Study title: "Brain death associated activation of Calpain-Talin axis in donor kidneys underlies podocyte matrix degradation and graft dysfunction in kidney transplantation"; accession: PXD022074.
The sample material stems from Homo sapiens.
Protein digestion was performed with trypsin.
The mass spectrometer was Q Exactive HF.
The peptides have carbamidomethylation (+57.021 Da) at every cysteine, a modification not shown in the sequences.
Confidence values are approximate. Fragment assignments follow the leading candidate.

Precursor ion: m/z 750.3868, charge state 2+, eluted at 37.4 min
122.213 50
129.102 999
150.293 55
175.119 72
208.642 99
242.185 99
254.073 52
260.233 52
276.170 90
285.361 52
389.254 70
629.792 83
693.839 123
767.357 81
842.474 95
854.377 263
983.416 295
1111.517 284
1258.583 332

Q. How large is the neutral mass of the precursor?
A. Computed: 1498.759 Da. Method: (m/z − 1.00728) × 2.

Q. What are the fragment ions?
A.
y1: 175.119
y6: 767.357
y7: 854.377
y8: 983.416
y9: 1111.517
y10: 1258.583
y10++: 629.792
y11++: 693.839
b2: 242.185
b3: 389.254
KF internal: 276.170

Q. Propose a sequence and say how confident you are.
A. IKFKESFAEMNR
Certainty: 0.99
Lower-ranked matches: none close

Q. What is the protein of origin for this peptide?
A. Cytochrome c oxidase subunit 4 isoform 1, mitochondrial (COX4I1, P13073), residues 84 to 95.